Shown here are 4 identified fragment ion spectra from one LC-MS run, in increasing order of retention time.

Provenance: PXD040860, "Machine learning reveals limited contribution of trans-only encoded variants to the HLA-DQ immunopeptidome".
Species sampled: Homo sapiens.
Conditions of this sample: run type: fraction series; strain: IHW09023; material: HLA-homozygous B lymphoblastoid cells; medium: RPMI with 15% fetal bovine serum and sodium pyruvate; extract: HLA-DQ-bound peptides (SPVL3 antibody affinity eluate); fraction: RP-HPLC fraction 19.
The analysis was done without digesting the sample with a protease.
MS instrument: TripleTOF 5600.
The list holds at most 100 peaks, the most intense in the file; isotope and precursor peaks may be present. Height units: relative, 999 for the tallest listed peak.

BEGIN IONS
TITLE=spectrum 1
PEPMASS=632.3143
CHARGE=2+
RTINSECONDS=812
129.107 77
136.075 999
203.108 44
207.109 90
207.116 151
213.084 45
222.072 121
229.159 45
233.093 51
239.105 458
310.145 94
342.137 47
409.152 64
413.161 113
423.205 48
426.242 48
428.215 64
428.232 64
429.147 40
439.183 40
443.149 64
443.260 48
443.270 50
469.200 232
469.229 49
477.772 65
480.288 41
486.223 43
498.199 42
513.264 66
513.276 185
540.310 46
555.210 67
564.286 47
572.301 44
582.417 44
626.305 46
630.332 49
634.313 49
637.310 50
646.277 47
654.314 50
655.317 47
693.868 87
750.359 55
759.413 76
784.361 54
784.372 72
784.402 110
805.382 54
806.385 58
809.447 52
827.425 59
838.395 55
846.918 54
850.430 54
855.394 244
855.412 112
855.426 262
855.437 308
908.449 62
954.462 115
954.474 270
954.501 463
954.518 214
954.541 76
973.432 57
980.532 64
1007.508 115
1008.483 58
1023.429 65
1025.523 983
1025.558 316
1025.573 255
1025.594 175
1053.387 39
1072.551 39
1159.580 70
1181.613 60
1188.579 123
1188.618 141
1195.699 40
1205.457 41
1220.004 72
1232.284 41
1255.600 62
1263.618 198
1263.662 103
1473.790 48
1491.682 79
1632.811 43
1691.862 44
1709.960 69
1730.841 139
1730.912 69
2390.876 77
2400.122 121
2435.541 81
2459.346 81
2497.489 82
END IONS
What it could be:
* KSINPDEAVAYG | secure, 99%
Modifications: none
Explained intensity: 40%
Cleavages seen: 7 of 11
Precursor neutral mass: 1262.614 Da
Residues the ladder does not order: K1-N4, D6-E7
Annotation: imm Y 136.075 | y2 239.105 | y3 310.145 | internal PDEA 413.161 | b4-NH3 426.242 | b8++ 428.215 | b4 443.260 | b9-NH3++ 469.229 | b10++ 513.264 | b5 540.310 | b6-H2O 637.310 | b7 784.372 | a8 827.425 | b8-NH3 838.395 | b8 855.426 | b9 954.501 | b10-H2O 1007.508 | b10-NH3 1008.483 | b10 1025.523 | b11 1188.579 | parent 1263.618

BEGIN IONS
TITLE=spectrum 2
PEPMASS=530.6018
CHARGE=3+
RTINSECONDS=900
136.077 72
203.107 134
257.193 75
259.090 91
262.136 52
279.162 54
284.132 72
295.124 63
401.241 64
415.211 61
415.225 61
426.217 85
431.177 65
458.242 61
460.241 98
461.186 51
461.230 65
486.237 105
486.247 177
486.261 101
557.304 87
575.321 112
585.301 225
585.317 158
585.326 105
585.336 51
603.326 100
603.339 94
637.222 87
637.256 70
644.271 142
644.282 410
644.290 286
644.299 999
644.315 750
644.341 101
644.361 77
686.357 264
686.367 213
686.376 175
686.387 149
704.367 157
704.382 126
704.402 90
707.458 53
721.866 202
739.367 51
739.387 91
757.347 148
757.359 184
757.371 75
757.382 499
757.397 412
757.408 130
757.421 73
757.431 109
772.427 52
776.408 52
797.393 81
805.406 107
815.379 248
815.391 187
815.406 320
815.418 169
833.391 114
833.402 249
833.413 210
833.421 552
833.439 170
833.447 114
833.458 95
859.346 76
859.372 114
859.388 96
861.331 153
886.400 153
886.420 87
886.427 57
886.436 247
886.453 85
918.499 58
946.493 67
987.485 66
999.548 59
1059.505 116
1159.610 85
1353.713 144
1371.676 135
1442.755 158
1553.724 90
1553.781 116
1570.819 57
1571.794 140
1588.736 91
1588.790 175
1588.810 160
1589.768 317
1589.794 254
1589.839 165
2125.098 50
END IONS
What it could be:
* EFRAVTELGRPDAE | secure, 99%
Modifications: none
Explained intensity: 31%
Cleavages seen: 7 of 13
Species: Homo sapiens
Precursor neutral mass: 1588.784 Da
Residues the ladder does not order: E1-V5, G9-R10, P11-D12
Annotation: b3-H2O 415.211 | y4 431.177 | b4-H2O 486.247 | a5 575.321 | b5-H2O 585.317 | b5 603.326 | y6 644.299 | b12++ 686.357 | b6-H2O 686.367 | b6 704.367 | b13++ 721.866 | y7-H2O 739.367 | y7 757.382 | b7-H2O 815.406 | b7 833.413 | y8 886.427 | a8 918.499 | b8 946.493 | y9 987.485 | b10 1159.610 | b12-H2O 1353.713 | b12 1371.676 | b13 1442.755 | parent 1589.794

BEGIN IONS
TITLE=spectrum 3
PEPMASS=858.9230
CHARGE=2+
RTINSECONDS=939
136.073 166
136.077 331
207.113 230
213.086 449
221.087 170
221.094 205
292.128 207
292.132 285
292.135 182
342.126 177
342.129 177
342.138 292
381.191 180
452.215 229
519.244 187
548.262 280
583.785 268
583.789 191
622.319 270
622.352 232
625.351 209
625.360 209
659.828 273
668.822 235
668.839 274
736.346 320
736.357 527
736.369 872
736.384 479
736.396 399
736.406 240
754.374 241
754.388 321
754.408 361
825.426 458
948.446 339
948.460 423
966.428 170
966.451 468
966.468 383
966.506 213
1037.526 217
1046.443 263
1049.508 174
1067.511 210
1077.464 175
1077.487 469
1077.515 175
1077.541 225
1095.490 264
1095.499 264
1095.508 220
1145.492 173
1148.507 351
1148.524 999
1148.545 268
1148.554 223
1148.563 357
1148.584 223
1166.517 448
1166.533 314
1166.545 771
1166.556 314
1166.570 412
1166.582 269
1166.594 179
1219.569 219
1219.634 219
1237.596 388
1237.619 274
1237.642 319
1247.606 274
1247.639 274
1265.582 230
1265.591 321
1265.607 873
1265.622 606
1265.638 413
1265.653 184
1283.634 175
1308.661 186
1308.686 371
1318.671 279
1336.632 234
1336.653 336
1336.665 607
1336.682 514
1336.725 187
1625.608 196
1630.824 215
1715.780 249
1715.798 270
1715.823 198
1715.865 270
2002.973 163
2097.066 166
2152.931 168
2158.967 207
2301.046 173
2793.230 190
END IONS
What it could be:
* EPSRGINPDEAVAYGAA | probable, 90%
Modifications: none
Explained intensity: 30%
Cleavages seen: 8 of 16
Species: Homo sapiens
Precursor neutral mass: 1715.831 Da
Residues the ladder does not order: E1-R4, G5-I6, P8-D9, Y14-A17
Annotation: imm Y 136.077 | internal AYG 292.128 | internal PDE 342.129 | y5 452.215 | b10++ 548.262 | b11++ 583.785 | y7 622.319 | internal PSRGIN 625.351 | b13-H2O++ 659.828 | b13++ 668.822 | b7-H2O 736.369 | b7 754.388 | b9-H2O 948.460 | b9 966.468 | a10 1067.511 | y11 1077.487 | b10 1095.508 | b11-H2O 1148.524 | b11 1166.545 | a12 1237.619 | y13 1247.606 | b12 1265.607 | a13 1308.661 | b13 1336.653

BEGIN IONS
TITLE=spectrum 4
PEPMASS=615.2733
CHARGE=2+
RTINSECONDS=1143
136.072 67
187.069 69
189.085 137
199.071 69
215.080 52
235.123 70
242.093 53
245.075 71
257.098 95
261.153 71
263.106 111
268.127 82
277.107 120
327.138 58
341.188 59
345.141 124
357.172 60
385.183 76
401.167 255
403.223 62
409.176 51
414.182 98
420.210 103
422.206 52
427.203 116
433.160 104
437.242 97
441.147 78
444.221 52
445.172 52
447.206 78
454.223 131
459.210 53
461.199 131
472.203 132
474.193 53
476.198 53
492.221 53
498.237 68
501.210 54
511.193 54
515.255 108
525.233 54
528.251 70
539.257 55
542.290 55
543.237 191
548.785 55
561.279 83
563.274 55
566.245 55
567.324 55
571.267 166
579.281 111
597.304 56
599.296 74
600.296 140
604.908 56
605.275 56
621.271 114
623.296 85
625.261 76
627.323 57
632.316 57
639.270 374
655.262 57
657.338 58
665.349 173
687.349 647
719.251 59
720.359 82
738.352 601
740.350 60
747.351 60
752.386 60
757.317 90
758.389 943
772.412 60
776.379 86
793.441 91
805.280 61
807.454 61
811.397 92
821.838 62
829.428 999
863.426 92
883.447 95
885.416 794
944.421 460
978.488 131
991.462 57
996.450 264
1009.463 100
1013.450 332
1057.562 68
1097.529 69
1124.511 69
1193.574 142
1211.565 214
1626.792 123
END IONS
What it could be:
* DTQFVRFDSD | secure, 99%
Modifications: none
Explained intensity: 26%
Cleavages seen: 6 of 9
Precursor neutral mass: 1228.532 Da
Residues the ladder does not order: D1-T2, F7-D8, S9-D10
Annotation: a2 189.085 | b2-H2O 199.071 | b3-H2O 327.138 | b3 345.141 | b4-H2O 474.193 | b4 492.221 | y8-H2O++ 498.237 | y5-H2O 621.271 | y5 639.270 | y6-H2O 720.359 | y6 738.352 | b6 747.351 | y7 885.416 | b8-H2O 991.462 | y8-NH3 996.450 | b8 1009.463 | y8 1013.450 | y9-NH3 1097.529